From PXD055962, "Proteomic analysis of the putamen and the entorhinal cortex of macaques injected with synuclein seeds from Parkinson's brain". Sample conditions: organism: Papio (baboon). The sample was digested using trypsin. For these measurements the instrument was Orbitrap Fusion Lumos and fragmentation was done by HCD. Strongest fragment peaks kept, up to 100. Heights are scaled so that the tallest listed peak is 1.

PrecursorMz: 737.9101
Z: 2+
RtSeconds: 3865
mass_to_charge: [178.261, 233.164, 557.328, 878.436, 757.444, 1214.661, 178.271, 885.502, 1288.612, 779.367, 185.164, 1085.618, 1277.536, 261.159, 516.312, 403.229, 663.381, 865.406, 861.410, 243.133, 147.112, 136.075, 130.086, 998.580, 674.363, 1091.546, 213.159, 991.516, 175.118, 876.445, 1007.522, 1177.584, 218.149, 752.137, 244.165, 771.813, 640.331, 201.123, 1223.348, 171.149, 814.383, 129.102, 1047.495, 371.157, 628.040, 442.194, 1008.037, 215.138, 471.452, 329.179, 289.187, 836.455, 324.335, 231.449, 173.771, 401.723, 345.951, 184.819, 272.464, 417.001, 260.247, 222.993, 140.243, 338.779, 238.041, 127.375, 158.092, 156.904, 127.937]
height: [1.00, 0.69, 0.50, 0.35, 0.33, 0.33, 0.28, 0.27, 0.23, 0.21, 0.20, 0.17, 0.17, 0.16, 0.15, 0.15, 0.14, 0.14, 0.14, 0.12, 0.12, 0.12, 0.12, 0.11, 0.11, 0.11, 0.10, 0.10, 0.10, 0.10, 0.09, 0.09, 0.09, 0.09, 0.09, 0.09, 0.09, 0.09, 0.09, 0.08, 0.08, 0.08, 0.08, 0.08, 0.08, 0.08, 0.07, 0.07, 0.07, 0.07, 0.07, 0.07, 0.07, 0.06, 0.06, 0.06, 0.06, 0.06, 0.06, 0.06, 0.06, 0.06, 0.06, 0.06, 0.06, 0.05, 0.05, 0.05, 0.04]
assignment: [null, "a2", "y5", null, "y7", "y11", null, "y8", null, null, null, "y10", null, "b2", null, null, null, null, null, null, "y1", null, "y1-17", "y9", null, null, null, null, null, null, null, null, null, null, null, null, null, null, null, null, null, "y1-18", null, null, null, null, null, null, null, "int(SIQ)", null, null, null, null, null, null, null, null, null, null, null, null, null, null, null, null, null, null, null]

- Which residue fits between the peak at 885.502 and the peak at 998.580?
  Measured gap 113.078 versus residue mass 113.084: a match to leucine or isoleucine (L/I).

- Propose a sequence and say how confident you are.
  {"FIESIQSIPEALK": "98%"}
Likely interfering peptide: LGEHNIDVLEGNEQFINAAK/3 at m/z 737.70, with y2 (218.149), y3 (289.187), y4 (403.229), y5 (516.312), y6 (663.381), b7 (779.367), b8 (878.436), b9 (991.516), y10 (1091.546), b11 (1177.584)